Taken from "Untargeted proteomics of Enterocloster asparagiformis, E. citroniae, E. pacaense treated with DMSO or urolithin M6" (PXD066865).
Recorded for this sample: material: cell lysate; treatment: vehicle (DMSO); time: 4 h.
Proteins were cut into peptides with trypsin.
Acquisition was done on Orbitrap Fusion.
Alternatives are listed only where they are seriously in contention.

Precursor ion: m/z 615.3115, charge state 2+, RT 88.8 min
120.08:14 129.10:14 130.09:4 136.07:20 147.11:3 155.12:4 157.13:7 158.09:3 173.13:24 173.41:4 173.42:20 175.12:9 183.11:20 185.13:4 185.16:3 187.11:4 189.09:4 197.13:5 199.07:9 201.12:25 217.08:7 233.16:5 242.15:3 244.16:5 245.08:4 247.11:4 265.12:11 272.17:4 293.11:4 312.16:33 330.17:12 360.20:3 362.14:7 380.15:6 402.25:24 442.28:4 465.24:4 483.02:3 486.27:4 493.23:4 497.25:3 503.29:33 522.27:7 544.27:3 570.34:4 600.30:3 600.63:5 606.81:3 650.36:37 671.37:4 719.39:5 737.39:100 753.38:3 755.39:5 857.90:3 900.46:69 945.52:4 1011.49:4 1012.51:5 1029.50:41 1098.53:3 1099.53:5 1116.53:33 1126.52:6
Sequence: LSEYSFTGGIR, confident, 99%
Elemental formula: C55H84N14O18
Mass error: -0.3 ppm
Share of listed intensity explained: 77%
Backbone bonds with an ion: 8 of 10
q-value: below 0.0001
Protein: ATPase (ABID13_002187, A0A3E2V3V0)
Location: 151-161
Marked peaks: {"y7": 737.39, "y8": 900.46, "y9": 1029.50, "y6": 650.36, "y10": 1116.53, "y5": 503.29, "b3-H2O": 312.16, "b2": 201.12, "y4": 402.25, "a2": 173.13, "imm. Y": 136.07, "b2-H2O": 183.11, "imm. F": 120.08, "b3": 330.17, "int(EY-CO)": 265.12, "y1": 175.12, "int(SE-H2O)": 199.07, "int(SE)": 217.08, "int(SEY-H2O)": 362.14, "int(SEY)": 380.15, "y7-H2O": 719.39, "int(SE-CO)": 189.09, "a4": 465.24, "y5-NH3": 486.27, "b4": 493.23, "int(EY)": 293.11, "y9-H2O": 1011.49, "y7-H2O++": 360.20, "y10-H2O": 1098.53, "y1-NH3": 158.09}